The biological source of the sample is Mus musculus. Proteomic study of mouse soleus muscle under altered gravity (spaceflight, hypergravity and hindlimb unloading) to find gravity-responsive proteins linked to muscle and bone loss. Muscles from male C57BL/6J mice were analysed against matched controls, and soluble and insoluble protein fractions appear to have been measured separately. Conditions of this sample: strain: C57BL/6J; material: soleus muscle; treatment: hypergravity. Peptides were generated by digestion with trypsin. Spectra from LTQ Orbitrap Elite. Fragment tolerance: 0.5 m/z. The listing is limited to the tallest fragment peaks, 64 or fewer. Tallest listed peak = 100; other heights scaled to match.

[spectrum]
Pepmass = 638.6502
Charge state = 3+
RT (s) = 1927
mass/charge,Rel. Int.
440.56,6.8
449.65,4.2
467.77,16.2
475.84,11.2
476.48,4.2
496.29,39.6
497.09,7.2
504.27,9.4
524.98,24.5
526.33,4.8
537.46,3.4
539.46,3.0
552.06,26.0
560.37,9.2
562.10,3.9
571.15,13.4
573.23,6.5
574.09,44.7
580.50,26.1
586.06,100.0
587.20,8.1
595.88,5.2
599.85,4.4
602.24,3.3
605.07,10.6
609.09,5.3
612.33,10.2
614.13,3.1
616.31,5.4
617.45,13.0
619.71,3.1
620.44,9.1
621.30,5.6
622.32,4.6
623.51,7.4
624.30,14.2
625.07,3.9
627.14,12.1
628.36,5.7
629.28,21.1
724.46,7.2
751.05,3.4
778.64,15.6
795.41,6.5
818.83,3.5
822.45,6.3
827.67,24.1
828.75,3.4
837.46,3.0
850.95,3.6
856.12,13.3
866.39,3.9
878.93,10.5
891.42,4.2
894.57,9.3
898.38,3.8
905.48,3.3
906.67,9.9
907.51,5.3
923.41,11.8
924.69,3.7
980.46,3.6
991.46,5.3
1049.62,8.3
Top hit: DAEPGEPASPPALANGH(cam)VK
Match confidence: 0.25
Alternative assignments: none of these, 0.75
Neutral mass: 1912.929 Da
Peak annotations:
ion	m/z
y7	795.41
y8	866.39
y11^2	574.09
b11^2	524.98
b12^2	560.37